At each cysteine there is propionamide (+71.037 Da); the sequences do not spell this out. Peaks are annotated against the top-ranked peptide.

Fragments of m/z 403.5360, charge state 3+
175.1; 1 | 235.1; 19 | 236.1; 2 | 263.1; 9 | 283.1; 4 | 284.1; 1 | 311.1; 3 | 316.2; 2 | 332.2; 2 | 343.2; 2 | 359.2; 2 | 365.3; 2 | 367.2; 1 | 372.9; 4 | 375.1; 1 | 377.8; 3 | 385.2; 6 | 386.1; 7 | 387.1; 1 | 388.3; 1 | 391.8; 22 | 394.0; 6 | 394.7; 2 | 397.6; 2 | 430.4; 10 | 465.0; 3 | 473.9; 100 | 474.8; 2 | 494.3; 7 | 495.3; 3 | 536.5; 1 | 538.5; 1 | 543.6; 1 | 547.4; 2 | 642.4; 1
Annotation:
- y6(2+), 372.9
- y7(2+) +D, 430.4
- y8(2+) +S, 473.9
- b2 +DF, 263.1
- a2, 235.1
Plausible peptides:
- DFSDIYHLAK (99%)
Modified residues: none
Formula: C56H81N13O17
Mass error: -1.0 ppm
Matched intensity: 60%
Backbone bonds with an ion: 3 of 9
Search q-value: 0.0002
Observed mass: 1207.586 Da
Residues whose order the peaks leave open: D1-F2, I5-K10

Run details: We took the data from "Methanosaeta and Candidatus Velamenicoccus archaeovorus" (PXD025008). Sample details: run type: fraction series; organism: Methanosaeta and Candidatus Velamenicoccus archaeovorus (enrichment culture); material: cells; medium: methanogenic medium with limonene as carbon source; extract: 10 000 S pellet (10kS cells); fraction: gel slice 02. Cleaved with trypsin. Mass spectrometer LTQ Orbitrap Velos, fragmentation CID. Low-resolution MS/MS; allow 0.5 m/z on fragment masses.